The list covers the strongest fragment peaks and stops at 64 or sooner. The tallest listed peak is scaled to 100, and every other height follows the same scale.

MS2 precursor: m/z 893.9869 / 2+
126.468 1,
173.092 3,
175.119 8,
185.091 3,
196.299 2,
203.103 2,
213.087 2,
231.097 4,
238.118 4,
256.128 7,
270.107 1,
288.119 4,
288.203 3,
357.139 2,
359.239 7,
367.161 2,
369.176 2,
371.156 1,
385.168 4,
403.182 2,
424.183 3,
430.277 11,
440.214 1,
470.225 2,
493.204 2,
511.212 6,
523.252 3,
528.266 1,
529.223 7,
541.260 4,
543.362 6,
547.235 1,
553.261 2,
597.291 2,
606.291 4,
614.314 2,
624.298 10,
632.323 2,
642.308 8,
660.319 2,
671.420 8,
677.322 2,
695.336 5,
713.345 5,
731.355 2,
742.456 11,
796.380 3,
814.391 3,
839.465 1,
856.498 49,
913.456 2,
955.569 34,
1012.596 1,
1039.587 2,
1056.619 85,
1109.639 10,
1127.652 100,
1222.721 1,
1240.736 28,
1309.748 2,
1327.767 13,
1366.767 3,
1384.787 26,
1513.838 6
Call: ATTEGSLATVNAQIAAIR [confident, 99%]
Formula: C75H131N23O27; Calculated mass: 1785.9585 Da; Error: +0.4 ppm; Intensity explained: 88%; Bond coverage: 16 of 17; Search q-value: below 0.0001; Protein match: Valine--tRNA ligase, mitochondrial (SMACR_05409, A0A8S8ZMW2); Protein positions: 957-974; Taxon: Sordaria macrospora; Neutral mass: 1785.959 Da; Stretches of unproven order: A1-T2
Fragment ions:
173.09	b2
175.12	y1
185.09	internal TT-H2O
203.10	internal TT
213.09	internal TE-H2O
231.10	internal TE
256.13	b3-H2O
270.11	internal TEG-H2O
288.12	internal TEG
288.20	y2
359.24	y3
385.17	b4-H2O
403.18	b4
430.28	y4
529.22	b6-H2O
543.36	y5
547.24	b6
632.32	a7
642.31	b7-H2O
660.32	b7
671.42	y6
713.35	b8-H2O
731.36	b8
742.46	y7
814.39	b9-H2O
839.47	y8-NH3
856.50	y8
913.46	b10-H2O
955.57	y9
1039.59	y10-NH3
1056.62	y10
1109.64	y11-H2O
1127.65	y11
1222.72	y12-H2O
1240.74	y12
1309.75	y13-H2O
1327.77	y13
1366.77	y14-H2O
1384.79	y14
1513.84	y15

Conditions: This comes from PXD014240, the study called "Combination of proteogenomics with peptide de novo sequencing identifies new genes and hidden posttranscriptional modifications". The sample is from Sordaria macrospora. Conditions of this sample: strain: R19027 (wild type); genotype: wild type; genome: PRJNA391581; material: mycelium; time: 7 days; medium: BMM liquid medium; method: trypsin digestion, pH 8. Digestion enzyme: trypsin.